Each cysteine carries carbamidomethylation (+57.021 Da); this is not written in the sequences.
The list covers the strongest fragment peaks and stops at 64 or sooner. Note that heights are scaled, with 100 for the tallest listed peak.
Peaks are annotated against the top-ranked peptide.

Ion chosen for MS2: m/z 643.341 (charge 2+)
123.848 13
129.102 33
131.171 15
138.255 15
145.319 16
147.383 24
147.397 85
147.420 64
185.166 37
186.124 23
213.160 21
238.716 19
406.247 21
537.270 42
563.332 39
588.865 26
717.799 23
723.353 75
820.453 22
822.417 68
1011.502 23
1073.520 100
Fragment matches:
- y6, 723.353
- y7 +V, 822.417
- y9 +NH, 1073.520
- y9++, 537.270
- b2 +VI, 213.160
- b5 +NHV, 563.332
- y1-H2O, 129.102
- a2, 185.166
- GK internal, 186.124
Peptide call: VINHVMEMGKK [very likely]
Molecular formula: C55H96N16O15S2
Source protein: 28S ribosomal protein S7, mitochondrial (LOC113492151, A0A7E5VAI8)

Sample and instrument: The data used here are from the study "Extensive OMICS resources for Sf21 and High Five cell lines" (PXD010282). The study's record names Spodoptera frugiperda and Trichoplusia ni. Sample conditions: strain: High Five; material: cells; extract: tryptic peptides, high pH reversed-phase prefractionated; method: MaxQuant Andromeda peak list, HCD FTMS. Digestion protease: trypsin. Where isotope peaks gave a fragment's charge, it was converted to its singly charged m/z.